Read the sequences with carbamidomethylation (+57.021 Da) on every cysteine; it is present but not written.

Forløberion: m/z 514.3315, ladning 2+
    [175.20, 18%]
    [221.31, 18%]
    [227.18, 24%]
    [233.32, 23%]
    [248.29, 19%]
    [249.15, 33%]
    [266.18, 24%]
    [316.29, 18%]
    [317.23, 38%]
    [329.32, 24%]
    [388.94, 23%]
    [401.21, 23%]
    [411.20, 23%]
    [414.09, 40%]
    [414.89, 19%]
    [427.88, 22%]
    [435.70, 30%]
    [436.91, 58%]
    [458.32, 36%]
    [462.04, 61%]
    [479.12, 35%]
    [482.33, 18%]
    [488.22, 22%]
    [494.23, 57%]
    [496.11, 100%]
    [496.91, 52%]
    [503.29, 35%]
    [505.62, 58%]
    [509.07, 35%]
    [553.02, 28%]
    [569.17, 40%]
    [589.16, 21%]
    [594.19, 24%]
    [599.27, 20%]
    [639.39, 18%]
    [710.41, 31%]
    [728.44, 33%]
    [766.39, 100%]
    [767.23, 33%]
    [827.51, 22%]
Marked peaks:
233.32	y4++
599.27	y5 +K[Label:13C(6)]
728.44	y6 +E
827.51	y7 +V
411.20	b4-H2O
401.21	a4
505.62	precursor-H2O++
Possible peptides:
1. SIVEK[Label:13C(6)]IQAK[Label:13C(6)]: almost certain
Modifications: a heavy SILAC label on K5 and a heavy SILAC label on K9
Molecular formula: C33[13C]12H82N12O14
Theoretical neutral mass: 1026.6476 Da
Explained intensity: 15%
Precursor neutral mass: 1026.648 Da

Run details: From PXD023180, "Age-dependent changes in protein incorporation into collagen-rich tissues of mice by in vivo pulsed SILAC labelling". Sampled organism(s): Mus musculus. Recorded for this sample: treatment: pulsed SILAC heavy lysine diet. The digestion used trypsin. For these spectra the fragmentation method was CID. The fragment scans are low resolution (about ±0.5 m/z).